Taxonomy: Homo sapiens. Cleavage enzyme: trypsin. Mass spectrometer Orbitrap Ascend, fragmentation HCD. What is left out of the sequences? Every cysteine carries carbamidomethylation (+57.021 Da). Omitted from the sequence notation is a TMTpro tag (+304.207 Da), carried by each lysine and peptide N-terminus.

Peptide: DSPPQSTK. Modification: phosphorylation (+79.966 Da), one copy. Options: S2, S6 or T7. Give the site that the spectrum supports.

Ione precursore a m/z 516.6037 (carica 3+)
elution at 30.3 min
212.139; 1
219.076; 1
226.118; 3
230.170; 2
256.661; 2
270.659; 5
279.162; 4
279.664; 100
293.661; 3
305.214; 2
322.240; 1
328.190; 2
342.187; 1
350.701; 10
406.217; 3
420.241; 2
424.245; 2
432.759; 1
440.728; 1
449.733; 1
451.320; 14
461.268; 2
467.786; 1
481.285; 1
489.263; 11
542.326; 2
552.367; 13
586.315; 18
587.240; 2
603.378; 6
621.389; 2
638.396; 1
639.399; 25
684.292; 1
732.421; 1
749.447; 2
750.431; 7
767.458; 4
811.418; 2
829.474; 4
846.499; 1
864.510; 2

Assigned site S2: DS(ph)PPQSTK. The ion evidence from y3 at 639.399, y4 at 767.458 and y5 at 864.510 matches a modified S2 and not a modification on S6. The observation of y2 at 552.367, y3 at 639.399 and y4 at 767.458 is consistent with S2 and inconsistent with T7.

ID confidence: confident
Annotated peaks:
451.320,y1
552.367,y2
639.399,y3
767.458,y4
864.510,y5
432.759,y5²⁺
481.285,y6²⁺
420.241,b1
587.240,b2
684.292,b3
621.389,y3-H2O
749.447,y4-H2O
750.431,y4-NH3
846.499,y5-H2O
424.245,y5-NH3²⁺
489.263,b2-H3PO4
586.315,b3-H3PO4
226.118,internal PQ
305.214,intact tag